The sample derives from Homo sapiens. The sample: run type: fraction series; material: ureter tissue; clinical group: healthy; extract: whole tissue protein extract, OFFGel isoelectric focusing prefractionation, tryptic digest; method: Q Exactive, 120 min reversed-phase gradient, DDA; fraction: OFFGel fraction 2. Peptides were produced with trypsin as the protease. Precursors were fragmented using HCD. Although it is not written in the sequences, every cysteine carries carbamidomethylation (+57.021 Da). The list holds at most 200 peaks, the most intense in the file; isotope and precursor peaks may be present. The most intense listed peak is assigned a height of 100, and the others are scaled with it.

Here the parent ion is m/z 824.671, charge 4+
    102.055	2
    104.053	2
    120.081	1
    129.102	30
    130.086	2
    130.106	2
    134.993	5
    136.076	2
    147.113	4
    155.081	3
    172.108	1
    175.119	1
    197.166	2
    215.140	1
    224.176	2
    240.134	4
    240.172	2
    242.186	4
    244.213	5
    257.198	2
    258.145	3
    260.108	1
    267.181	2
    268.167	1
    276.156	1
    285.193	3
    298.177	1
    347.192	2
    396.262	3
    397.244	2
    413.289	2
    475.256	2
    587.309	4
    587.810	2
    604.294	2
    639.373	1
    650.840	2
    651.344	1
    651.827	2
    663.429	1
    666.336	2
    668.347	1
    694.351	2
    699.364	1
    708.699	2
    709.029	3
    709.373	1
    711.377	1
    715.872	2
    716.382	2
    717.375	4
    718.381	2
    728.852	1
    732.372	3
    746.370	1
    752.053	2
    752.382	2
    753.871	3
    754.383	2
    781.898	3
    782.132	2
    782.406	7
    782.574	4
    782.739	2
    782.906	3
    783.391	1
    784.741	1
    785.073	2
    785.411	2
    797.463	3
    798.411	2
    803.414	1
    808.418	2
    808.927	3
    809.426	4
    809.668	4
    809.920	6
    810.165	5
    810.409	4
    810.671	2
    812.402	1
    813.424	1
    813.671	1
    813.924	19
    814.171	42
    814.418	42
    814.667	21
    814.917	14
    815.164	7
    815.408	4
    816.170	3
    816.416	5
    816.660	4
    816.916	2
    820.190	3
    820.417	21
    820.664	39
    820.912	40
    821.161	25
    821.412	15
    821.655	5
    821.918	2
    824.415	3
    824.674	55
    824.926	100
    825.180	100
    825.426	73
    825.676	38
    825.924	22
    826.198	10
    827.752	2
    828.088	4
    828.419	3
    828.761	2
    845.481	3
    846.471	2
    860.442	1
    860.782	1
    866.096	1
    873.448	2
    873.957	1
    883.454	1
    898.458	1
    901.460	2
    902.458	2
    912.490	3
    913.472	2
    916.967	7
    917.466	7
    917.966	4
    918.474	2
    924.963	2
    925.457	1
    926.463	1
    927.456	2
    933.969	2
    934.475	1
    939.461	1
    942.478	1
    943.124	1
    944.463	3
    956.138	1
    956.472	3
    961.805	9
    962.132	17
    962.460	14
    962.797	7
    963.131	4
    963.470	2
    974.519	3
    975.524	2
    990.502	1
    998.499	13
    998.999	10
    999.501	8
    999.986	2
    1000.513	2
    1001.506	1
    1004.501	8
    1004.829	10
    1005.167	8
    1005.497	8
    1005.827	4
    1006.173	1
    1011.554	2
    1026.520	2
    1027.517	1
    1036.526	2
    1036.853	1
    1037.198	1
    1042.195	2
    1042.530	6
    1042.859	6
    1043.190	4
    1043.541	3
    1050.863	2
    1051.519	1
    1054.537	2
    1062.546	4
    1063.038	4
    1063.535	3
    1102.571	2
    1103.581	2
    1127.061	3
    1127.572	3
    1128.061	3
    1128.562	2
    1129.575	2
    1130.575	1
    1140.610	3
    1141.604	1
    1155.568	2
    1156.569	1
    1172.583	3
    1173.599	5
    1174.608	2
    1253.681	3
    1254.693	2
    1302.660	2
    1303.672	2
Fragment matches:
102.055,imm E
129.102,y1-H2O
130.086,y1-NH3
130.106,y1-H2O iso1
136.076,imm Y
147.113,y1
172.108,b1
257.198,a2
258.145,y2-H2O
267.181,b2-H2O
268.167,b2-NH3
276.156,y2
285.193,b2
347.192,y3
396.262,b3-NH3
413.289,b3
475.256,y4
587.309,y10^2+
587.810,y10^2+ iso1
604.294,y5
650.840,b11^2+
651.344,b11^2+ iso1
651.827,y11^2+
699.364,y6-H2O
708.699,y18^3+
709.029,y18^3+ iso1
715.872,y12^2+
717.375,y6
718.381,y6 iso1
732.372,b12^2+
781.898,y27^4+
784.741,y20^3+
785.073,y20^3+ iso1
785.411,y20^3+ iso2
798.411,b7-NH3
808.927,y14^2+
809.426,y14^2+ iso1
820.417,prec-NH3^4+
820.664,prec-NH3^4+ iso1
820.912,prec-NH3^4+ iso2
821.161,prec-NH3^4+ iso3
824.674,prec^4+
824.926,prec^4+ iso1
825.180,prec^4+ iso2
825.426,prec^4+ iso3
827.752,y21^3+
828.088,y21^3+ iso1
828.419,y21^3+ iso2
845.481,y7
860.442,b22^3+
860.782,b22^3+ iso1
866.096,y22^3+
873.448,y15^2+
873.957,y15^2+ iso1
916.967,y16^2+
917.466,y16^2+ iso1
917.966,y16^2+ iso2
918.474,y16^2+ iso3
924.963,b16-NH3^2+
925.457,b16-NH3^2+ iso1
926.463,b8-H2O
927.456,b8-NH3
944.463,b8
961.805,y25^3+
962.132,y25^3+ iso1
962.460,y25^3+ iso2
962.797,y25^3+ iso3
974.519,y8
975.524,y8 iso1
998.499,y17^2+
998.999,y17^2+ iso1
999.501,y17^2+ iso2
1004.501,y26^3+
1004.829,y26^3+ iso1
1005.167,y26^3+ iso2
1005.497,y26^3+ iso3
1026.520,b9-NH3
1027.517,b9-NH3 iso1
1042.195,y27^3+
1062.546,y18^2+
1102.571,y9
1103.581,y9 iso1
1127.061,y19^2+
1127.572,y19^2+ iso1
1155.568,b10-NH3
1156.569,b10-NH3 iso1
1172.583,b10
1173.599,y10
1174.608,y10 iso1
1302.660,y11
1303.672,y11 iso1
Candidate: [+43.0058]-KLKGTEDEVEKYSESVKEAQEKLEQAEK, 99%
Modified residues: carbamylation on the N-terminus; Cleavages seen: 24 of 27; Neutral mass: 3294.655 Da; Residues whose order the peaks leave open: G4-E6, S15-V16